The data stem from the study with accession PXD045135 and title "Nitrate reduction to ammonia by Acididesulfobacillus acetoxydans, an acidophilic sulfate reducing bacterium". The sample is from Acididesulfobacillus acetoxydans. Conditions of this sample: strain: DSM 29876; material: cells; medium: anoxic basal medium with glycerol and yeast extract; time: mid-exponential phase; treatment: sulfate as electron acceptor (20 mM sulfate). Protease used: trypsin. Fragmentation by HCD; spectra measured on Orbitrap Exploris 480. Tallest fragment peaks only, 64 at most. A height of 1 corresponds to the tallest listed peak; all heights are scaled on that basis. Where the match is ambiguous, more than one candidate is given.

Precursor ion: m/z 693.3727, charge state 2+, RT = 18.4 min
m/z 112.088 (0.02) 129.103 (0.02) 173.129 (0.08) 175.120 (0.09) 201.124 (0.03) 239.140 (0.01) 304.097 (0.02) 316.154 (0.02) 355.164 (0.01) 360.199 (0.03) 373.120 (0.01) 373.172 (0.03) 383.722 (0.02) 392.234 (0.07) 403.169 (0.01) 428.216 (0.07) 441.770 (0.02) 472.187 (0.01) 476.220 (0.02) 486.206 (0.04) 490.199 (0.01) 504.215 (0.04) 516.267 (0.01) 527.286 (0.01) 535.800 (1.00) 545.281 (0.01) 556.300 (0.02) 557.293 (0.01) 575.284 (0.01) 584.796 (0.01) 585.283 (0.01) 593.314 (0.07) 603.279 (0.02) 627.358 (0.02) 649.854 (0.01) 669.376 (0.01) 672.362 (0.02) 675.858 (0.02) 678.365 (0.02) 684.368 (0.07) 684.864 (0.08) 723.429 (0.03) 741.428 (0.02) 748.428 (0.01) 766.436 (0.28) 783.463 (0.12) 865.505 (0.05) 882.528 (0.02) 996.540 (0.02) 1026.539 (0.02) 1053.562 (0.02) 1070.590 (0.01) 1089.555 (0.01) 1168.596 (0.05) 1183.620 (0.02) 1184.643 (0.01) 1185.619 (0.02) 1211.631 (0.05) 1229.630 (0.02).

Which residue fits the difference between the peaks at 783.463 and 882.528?
Between the peaks lies a gap of 99.065, matching valine (V), for which the residue mass is 99.068.

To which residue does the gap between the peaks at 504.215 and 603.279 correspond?
The gap equals 99.064 and corresponds to valine (V), which has a residue mass of 99.068.

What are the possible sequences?
SIDGMVPIGRGQR
Chance of being right: 99%

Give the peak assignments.
112.088	imm. R-NH3
173.129	a2
175.120	y1
201.124	b2
304.097	int DGM
316.154	b3
355.164	b4-H2O
360.199	y3
373.172	b4
383.722	y7-NH3²⁺
392.234	y7²⁺
403.169	int DGMV
441.770	y8²⁺
476.220	a5
486.206	b5-H2O
504.215	b5
527.286	y10-NH3²⁺
535.800	y10²⁺
556.300	y5-NH3
575.284	a6
584.796	y11-NH3²⁺
593.314	y11²⁺
603.279	b6
649.854	y12²⁺
669.376	y6-NH3
684.368	parent-H2O²⁺
684.864	parent-NH3²⁺
766.436	y7-NH3
783.463	y7
865.505	y8-NH3
882.528	y8
996.540	y9-NH3
1026.539	b10
1053.562	y10-NH3
1070.590	y10
1168.596	y11-NH3
1185.619	y11
1211.631	b12

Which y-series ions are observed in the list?
y1, y3, y7, y8, y10, y11 and y12.

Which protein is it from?
ATP synthase subunit alpha (atpA, A0A8S0W1Q7), residues 157 to 169.

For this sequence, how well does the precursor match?
Theoretical m/z = 693.3695, thus error = +4.6 ppm.

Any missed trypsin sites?
The enzyme failed to cut after R10, giving a count of 1.